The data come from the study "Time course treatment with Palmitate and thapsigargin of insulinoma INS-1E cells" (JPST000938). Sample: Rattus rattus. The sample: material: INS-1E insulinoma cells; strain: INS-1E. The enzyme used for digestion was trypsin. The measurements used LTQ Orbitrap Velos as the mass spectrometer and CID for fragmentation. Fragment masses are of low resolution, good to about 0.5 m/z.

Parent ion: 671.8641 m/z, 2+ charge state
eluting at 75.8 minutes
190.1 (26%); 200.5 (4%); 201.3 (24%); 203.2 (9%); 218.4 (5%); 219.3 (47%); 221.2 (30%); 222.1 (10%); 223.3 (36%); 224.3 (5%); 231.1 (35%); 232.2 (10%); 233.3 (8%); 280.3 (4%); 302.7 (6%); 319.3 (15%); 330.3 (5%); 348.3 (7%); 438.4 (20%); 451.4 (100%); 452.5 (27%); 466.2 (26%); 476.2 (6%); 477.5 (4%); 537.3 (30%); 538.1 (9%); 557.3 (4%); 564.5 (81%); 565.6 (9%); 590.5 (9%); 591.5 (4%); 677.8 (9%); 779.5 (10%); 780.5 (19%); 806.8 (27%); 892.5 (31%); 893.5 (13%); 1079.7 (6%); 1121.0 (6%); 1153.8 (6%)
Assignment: (ac)-M(ox)EFAELIK(itraq8)
Conf.: 99%
Modifications: acetylation on the N-terminus, oxidation on M1 and an iTRAQ 8-plex tag on K8 | Molecular formula: C54[13C]7H99N12[15N]O18S | Calculated monoisotopic mass: 1341.7157 Da | Error: -1.5 ppm | Share of listed intensity explained: 58% | Backbone bonds with an ion: 6 of 7
What each peak is: 451.4 y1, 564.5 y2, 806.8 y4, 1153.8 y7, 190.1 b1, 319.3 b2, 466.2 b3, 537.3 b4, 779.5 b6, 892.5 b7, 438.4 a3, 452.5 y1 isotope, 538.1 b4 isotope, 565.6 y2 isotope, 893.5 b7 isotope